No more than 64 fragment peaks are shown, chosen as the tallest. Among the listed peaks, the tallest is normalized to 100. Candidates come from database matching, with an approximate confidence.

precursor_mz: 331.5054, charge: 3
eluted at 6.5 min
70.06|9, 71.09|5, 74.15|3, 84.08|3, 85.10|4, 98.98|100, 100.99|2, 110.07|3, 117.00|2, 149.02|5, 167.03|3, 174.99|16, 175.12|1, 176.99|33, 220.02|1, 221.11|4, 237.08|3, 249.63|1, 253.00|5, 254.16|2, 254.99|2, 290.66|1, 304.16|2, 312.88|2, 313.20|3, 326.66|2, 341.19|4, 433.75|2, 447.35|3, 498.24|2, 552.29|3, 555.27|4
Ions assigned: 70.06 immonium P | 341.19 b3 | 555.27 y5 | 221.11 y3++ | 110.07 immonium H | 552.29 b6 | 254.16 b2 | 304.16 y2 | 326.66 y6++ | 498.24 y4 | 249.63 y4++ | 175.12 y1
Candidates, best first:
* RPSPGGHER	99%
Modifications: none | Theoretical neutral mass: 991.4948 Da | Share of listed intensity explained: 16% | Backbone bonds with an ion: 7 of 8 | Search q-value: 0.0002 | Source protein: Nuclear protein 1 (NUPR1, O60356) | Location: 56-64 | Organism: Homo sapiens

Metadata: Taxonomy: Homo sapiens. Conditions of this sample: extract: MHC class I immunoprecipitated peptides. Note that the peptides were measured with no protease digestion. Which instrument? orbitrap.